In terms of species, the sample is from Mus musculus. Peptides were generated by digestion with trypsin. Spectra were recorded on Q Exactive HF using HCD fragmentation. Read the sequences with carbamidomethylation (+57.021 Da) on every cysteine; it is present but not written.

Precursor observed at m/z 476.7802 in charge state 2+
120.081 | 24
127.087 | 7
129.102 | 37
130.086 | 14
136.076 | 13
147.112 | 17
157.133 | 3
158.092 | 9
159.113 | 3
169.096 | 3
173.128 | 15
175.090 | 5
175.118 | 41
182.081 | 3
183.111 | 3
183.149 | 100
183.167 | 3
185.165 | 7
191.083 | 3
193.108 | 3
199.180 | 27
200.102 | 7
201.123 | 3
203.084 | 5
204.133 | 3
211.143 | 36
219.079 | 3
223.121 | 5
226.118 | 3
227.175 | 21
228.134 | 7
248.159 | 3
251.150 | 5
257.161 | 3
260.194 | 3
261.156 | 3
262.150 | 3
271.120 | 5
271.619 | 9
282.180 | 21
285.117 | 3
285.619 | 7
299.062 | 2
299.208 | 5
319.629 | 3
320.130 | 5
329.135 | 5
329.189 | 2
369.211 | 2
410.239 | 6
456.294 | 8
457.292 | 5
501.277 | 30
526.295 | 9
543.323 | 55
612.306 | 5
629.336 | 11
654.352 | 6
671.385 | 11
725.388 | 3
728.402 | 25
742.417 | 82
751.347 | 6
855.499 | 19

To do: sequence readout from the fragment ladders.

Precursor record: m/z 476.7802 | charge 2+ | neutral mass 951.546 Da.

y fragments, read from the C-terminus, starting with one water and one proton (19.018):
y1 175.118: +156.100 = R
y2 262.150: +87.032 = S
y(n) 543.323: +281.173 = a stretch that the mass alone does not identify
y(n) 671.385: +128.062 = Q
y(n) 742.417: +71.032 = A
y(n) 855.499: +113.082 = L/I
From the final y ion to the whole peptide (MH+): 97.05 = P

Stepping through the b ions from the N-terminus, beginning from a proton (1.007):
b2 211.143: +210.136 = a gap that fits L/I + P (order open)
b3 282.180: +71.037 = A
b4 410.239: +128.059 = Q

The steps fix PLAQ<gap 281.173>SR, where a mass stands for residues that they leave open. L stands for leucine or isoleucine, which have the same mass.

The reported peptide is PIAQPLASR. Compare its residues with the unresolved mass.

281.173 = PLA (calculated 281.174)
Total: 951.550 Da calculated, 951.546 Da from the precursor.

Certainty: near certain
Peak labels:
| m/z | ion |
|---|---|
| 158.092 | y1-NH3 |
| 175.118 | y1 |
| 183.149 | a2 |
| 200.102 | int AQ |
| 211.143 | b2 |
| 226.118 | int QP |
| 262.150 | y2 |
| 282.180 | b3 |
| 369.211 | int PLAS |
| 410.239 | b4 |
| 526.295 | y5-NH3 |
| 543.323 | y5 |
| 654.352 | y6-NH3 |
| 671.385 | y6 |
| 725.388 | y7-NH3 |
| 742.417 | y7 |
| 855.499 | y8 |